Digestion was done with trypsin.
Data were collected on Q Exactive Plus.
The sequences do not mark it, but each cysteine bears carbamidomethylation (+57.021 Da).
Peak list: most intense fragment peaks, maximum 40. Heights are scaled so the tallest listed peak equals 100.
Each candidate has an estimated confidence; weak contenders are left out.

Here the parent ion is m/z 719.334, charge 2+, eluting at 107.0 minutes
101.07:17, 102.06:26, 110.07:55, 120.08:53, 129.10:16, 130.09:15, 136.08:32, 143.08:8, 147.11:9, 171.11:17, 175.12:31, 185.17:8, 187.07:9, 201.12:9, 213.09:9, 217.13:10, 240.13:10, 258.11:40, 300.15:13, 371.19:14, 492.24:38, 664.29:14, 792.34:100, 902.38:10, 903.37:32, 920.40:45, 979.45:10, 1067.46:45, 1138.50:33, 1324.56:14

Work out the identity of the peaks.
y1 (175.12) | y3 (492.24) | y5 (664.29) | y7 (792.34) | y8 (920.40) | y9 (1067.46) | y10 (1138.50) | y12 (1324.56) | b2 (171.11) | b3 (300.15) | b4 (371.19) | y8-18 (902.38) | y8-17 (903.37) | internal-GE (187.07) | internal-GEA (258.11) | immonium Q (101.07) | immonium E (102.06) | immonium F (120.08)

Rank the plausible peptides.
IGEAFQGAGDMWR
Posterior probability: 99%